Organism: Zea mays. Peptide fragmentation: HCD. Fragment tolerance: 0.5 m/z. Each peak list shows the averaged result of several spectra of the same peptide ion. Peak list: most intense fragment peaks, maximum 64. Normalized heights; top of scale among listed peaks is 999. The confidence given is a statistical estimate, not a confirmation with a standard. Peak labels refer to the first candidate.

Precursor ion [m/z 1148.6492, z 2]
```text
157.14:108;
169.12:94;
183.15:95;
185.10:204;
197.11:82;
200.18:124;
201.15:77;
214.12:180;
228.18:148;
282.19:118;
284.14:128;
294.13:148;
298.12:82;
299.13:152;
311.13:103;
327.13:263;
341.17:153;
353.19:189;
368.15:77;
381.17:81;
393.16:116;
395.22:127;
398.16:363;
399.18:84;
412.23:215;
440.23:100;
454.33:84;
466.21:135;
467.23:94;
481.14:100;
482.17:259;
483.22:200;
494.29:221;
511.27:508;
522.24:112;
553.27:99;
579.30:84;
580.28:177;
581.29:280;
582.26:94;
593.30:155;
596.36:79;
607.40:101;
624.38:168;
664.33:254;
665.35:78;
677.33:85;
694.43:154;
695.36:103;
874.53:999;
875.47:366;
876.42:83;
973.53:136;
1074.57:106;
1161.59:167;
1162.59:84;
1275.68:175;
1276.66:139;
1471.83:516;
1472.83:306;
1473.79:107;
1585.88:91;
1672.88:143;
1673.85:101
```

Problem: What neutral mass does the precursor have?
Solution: 2295.284 Da; that is (m/z − 1.00728) times 2.

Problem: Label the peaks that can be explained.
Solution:
m/z 294.13: y2 +FK
m/z 393.16: y3 +V
m/z 522.24: y4 +E
m/z 593.30: y5 +A
m/z 664.33: y6 +A
m/z 874.53: y8 +PI
m/z 973.53: y9 +V
m/z 1074.57: y10 +T
m/z 1161.59: y11 +S
m/z 581.29: y11^2
m/z 1275.68: y12 +N
m/z 1471.83: y14 +PV
m/z 1585.88: y15 +N
m/z 1672.88: y16 +S
m/z 185.10: b2 +AI
m/z 284.14: b3 +V
m/z 398.16: b4 +N
m/z 511.27: b5 +L
m/z 624.38: b6 +I
m/z 381.17: b4-NH3
m/z 494.29: b5-NH3
m/z 607.40: b6-NH3
m/z 694.43: b7-NH3
m/z 157.14: a2
m/z 596.36: a6
m/z 399.18: b4 13C
m/z 665.35: y6 13C
m/z 875.47: y8 13C
m/z 1162.59: y11 13C
m/z 1276.66: y12 13C
m/z 1472.83: y14 13C
m/z 1673.85: y16 13C

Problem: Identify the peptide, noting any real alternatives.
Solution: AIVNLISNPVNSTVPIAAEVFK
Match confidence: 0.99